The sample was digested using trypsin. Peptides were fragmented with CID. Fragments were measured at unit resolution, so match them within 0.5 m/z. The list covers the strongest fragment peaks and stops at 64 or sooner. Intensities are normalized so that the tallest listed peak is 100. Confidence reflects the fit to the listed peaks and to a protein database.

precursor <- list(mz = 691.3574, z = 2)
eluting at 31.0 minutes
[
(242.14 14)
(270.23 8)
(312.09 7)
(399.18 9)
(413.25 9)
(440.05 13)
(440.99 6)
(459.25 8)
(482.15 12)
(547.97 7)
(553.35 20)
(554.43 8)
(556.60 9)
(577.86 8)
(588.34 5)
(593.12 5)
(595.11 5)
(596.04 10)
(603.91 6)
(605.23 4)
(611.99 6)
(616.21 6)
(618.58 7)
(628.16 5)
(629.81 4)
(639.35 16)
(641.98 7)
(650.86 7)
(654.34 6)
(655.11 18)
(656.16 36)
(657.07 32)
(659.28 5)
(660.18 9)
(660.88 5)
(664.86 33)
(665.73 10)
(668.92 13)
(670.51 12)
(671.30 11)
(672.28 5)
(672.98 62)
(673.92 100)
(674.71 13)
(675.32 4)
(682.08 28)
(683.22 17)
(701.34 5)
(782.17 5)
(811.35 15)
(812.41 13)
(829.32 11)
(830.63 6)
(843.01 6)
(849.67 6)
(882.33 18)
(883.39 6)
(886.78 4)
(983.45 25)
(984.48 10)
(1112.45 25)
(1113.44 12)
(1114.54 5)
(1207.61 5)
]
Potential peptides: {"(cam)-VLETAEEIQHR": "tentative, 45%"}
Observed mass: 1380.700 Da
Peak labels:
312.09 y2
440.05 y3
811.35 y6
882.33 y7
983.45 y8
1112.45 y9
556.60 y9++
270.23 b2
399.18 b3
829.32 b7
482.15 b4-H2O
242.14 a2
553.35 y4 or b5-H2O
440.99 y3 M+1
883.39 y7 M+1
984.48 y8 M+1
1113.44 y9 M+1